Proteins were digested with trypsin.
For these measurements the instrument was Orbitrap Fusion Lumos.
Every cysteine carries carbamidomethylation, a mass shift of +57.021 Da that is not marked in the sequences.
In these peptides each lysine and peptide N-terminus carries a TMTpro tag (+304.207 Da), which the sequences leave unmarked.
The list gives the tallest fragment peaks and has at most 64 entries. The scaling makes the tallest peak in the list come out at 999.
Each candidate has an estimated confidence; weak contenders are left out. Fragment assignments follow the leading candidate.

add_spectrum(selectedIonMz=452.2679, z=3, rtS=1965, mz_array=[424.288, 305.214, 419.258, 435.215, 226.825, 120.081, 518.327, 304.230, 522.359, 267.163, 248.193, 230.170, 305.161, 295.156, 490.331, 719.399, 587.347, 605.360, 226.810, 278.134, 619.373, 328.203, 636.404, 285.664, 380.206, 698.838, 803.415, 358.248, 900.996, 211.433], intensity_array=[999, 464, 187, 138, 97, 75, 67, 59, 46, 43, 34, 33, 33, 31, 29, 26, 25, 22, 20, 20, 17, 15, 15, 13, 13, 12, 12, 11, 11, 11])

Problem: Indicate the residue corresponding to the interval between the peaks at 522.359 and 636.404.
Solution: The gap is 114.045, which matches asparagine (N), residue mass 114.043.

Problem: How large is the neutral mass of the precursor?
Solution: (m/z − 1.00728) × 3 = 1353.782 Da.

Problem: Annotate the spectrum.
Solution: 305.214 [whole tag]; 419.258 [b1]; 490.331 [a2]; 518.327 [b2]; 522.359 [y2]; 587.347 [b3-H2O]; 605.360 [b3]; 619.373 [y3-NH3]; 636.404 [y3]; 719.399 [b4]

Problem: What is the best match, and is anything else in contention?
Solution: NVSNNAK (99%)

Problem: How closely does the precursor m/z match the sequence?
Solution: Expected m/z 452.2693; deviation -3.2 ppm.

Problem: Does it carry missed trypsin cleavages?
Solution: No, none.